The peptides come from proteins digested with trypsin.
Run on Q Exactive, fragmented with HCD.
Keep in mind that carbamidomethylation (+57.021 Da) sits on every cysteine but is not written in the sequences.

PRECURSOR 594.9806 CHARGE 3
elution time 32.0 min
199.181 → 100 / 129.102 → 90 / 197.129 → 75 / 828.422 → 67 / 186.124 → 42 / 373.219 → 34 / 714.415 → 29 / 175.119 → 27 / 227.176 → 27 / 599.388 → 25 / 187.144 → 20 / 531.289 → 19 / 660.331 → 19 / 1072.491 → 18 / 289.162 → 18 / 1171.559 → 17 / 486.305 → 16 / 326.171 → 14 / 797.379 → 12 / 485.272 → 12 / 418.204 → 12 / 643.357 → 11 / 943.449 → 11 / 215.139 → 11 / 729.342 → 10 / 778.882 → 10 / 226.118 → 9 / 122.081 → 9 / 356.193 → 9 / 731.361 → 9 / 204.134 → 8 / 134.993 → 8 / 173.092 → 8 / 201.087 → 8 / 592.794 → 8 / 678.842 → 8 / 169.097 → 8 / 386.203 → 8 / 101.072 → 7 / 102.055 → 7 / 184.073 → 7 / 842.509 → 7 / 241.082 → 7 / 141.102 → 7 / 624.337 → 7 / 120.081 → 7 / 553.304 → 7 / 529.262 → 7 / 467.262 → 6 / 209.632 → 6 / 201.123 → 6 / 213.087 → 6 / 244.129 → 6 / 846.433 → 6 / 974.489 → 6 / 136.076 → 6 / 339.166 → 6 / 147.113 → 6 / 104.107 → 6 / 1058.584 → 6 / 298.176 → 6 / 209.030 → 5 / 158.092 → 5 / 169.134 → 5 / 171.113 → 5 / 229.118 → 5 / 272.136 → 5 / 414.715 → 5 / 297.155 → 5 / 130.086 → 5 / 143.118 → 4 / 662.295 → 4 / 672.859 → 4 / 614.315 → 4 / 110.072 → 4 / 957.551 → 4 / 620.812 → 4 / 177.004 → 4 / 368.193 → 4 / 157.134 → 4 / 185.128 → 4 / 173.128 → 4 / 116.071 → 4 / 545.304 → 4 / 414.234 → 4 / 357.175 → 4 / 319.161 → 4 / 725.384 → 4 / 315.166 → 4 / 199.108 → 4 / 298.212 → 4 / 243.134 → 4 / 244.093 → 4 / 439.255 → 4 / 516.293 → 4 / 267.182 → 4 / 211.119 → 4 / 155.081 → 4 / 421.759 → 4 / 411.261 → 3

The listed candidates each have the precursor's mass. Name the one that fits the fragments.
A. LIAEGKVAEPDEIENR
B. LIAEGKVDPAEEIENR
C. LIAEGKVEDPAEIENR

C fits best.

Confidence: 99%
Assignments:
mz,ion
175.119,y1
289.162,y2
418.204,y3
531.289,y4
660.331,y5
828.422,y7
414.715,y7++
943.449,y8
1072.491,y9
1171.559,y10
678.842,y12++
778.882,y14++
227.176,b2
298.212,b3
158.092,y1-NH3
272.136,y2-NH3
298.176,b6-NH3++
553.304,b11-H2O++
199.181,a2
297.155,internal-EGK-H2O
315.166,internal-EGK
339.166,internal-IEN-H2O
357.175,internal-IEN
386.203,internal-AEGK
414.234,internal-EGKV
102.055,imm(E)